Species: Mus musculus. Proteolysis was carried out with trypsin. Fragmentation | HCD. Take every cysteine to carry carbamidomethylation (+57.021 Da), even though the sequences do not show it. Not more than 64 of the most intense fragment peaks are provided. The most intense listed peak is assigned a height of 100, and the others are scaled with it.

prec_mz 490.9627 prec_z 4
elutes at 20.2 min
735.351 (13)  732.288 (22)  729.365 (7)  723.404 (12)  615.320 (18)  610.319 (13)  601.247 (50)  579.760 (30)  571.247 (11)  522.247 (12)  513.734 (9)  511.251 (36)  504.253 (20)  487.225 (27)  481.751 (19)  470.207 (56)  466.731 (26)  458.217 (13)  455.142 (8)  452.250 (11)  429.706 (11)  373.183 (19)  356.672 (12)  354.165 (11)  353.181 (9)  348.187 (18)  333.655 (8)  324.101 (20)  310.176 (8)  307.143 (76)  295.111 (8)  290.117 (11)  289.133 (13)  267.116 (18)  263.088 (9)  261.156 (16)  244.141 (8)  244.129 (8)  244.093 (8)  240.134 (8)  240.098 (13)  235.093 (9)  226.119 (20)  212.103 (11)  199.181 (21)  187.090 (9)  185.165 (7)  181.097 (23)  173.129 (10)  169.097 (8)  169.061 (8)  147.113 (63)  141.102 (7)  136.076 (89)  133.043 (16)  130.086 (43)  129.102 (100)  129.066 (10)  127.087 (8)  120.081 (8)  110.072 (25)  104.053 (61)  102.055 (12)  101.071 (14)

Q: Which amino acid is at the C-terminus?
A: Lysine [K].

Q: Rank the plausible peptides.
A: RSENKNEGQDAMMYCK
Reliability: secure, 99%
Alternatives: none found

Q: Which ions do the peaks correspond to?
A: y(1)-18 at 129.102, imm Y at 136.076, y(2) at 307.143, y(1) at 147.113, imm M at 104.053, y(3) at 470.207, y(4) at 601.247, y(1)-17 at 130.086, b(10)^2 at 579.760, b(4) at 487.225, y(5) at 732.288, internal YC at 324.101, b(3) at 373.183, b(5) at 615.320, internal MY-28 at 267.116, imm C(cam) at 133.043, imm Q at 101.071, b(8)^2 at 458.217, y(2)-18 at 289.133, b(9)^2 at 522.247, b(6)-17^2 at 356.672, imm E at 102.055, y(2)-17 at 290.117, b(10)-17^2 at 571.247, b(7)^2 at 429.706, internal MM-28 at 235.093, internal MM at 263.088, b(9)-17^2 at 513.734, b(2) at 244.141, internal MYC at 455.142, internal EN at 244.093, internal MY at 295.111, b(6) at 729.365

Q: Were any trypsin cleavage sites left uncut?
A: The enzyme failed to cut after R1 and K5, giving a count of 2.